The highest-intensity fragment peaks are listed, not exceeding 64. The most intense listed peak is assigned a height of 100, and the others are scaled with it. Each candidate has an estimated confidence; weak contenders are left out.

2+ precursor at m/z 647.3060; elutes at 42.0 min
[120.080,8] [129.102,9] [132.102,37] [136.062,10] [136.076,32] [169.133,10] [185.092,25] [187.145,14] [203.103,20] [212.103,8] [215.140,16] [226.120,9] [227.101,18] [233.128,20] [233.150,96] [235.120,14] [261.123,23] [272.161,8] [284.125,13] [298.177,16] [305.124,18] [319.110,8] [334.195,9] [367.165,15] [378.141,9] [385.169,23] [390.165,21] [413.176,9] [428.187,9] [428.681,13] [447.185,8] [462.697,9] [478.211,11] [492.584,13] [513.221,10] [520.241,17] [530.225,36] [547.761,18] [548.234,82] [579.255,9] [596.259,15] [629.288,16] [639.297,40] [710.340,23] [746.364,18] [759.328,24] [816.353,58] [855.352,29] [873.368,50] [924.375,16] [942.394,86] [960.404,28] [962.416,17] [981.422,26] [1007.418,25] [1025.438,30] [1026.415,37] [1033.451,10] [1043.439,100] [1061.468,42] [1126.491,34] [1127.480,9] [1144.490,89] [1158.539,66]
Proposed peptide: YPEGTPNGGSTTL (95%); alternatively PYEGTPNGGSTTL (5%)
The order of two neighbouring residues is in doubt.
Error: +6.9 ppm
Explained intensity: 61%
Bond coverage: 10 of 12
Protein: Negative regulator of P-body association (NBDY, A0A0U1RRE5)
Organism: Homo sapiens
Measured neutral mass: 1292.597 Da
Order not shown by the fragments: Y1-P2, P6-N7
Identified fragments (first sequence):
[120.080,8](none) [129.102,9](none) [132.102,37](y1) [136.062,10](none) [136.076,32](immonium Y) [169.133,10](none) [185.092,25](int TT-H2O) [187.145,14](none) [203.103,20](int TT) [212.103,8](int PN) [215.140,16](y2-H2O) [226.120,9](none) [227.101,18](int PE) [233.128,20](a2) [233.150,96](y2) [235.120,14](none) [261.123,23](b2) [272.161,8](none) [284.125,13](int PEG) [298.177,16](none) [305.124,18](none) [319.110,8](none) [334.195,9](y3) [367.165,15](none) [378.141,9](none) [385.169,23](int PEGT) [390.165,21](b3) [413.176,9](int PNGGS) [428.187,9](none) [428.681,13](none) [447.185,8](b4) [462.697,9](none) [478.211,11](none) [492.584,13](none) [513.221,10](none) [520.241,17](a5) [530.225,36](b5-H2O) [547.761,18](none) [548.234,82](b5) [579.255,9](none) [596.259,15](none) [629.288,16](none) [639.297,40](none) [710.340,23](none) [746.364,18](y8) [759.328,24](b7) [816.353,58](b8) [855.352,29](b9-H2O) [873.368,50](b9) [924.375,16](none) [942.394,86](b10-H2O) [960.404,28](b10) [962.416,17](none) [981.422,26](none) [1007.418,25](none) [1025.438,30](none) [1026.415,37](none) [1033.451,10](none) [1043.439,100](b11-H2O) [1061.468,42](none) [1126.491,34](none) [1127.480,9](none) [1144.490,89](b12-H2O) [1158.539,66](none)

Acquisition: Sampled organism(s): Homo sapiens. Recorded for this sample: strain: C1R.B*35:01; material: B-lymphoblastoid cells; genotype: transfected with HLA-B*35:01; treatment: uninfected; extract: HLA class I peptides immunopurified with W6/32 antibody; fraction: pool 1. Protease treatment was omitted before the peptides were measured. Measurements were performed with Q Exactive as the instrument.